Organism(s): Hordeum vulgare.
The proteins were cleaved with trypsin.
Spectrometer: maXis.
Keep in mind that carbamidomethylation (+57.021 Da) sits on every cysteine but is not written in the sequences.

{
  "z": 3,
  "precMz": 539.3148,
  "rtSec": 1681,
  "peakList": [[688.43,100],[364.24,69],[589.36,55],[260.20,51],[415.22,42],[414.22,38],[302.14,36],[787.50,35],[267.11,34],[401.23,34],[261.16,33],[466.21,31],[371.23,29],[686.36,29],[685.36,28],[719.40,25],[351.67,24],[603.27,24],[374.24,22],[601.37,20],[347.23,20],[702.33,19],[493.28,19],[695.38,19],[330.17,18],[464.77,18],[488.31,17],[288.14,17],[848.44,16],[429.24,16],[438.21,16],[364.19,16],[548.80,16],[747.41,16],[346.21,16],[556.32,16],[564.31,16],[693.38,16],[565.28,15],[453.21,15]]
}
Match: LLHEAAGHVVTVELK
Estimated probability: 99%
Bond coverage: 9 of 14
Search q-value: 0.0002
Observed mass: 1614.923 Da
Fragment ions:
  260.20 y2
  267.11 internal HE
  330.17 internal TVE
  364.24 b3
  371.23 y3-18
  415.22 b8(2+)
  429.24 internal VTVE
  488.31 y4
  493.28 b4
  564.31 b5
  589.36 y5
  688.43 y6
  695.38 y13(2+)
  787.50 y7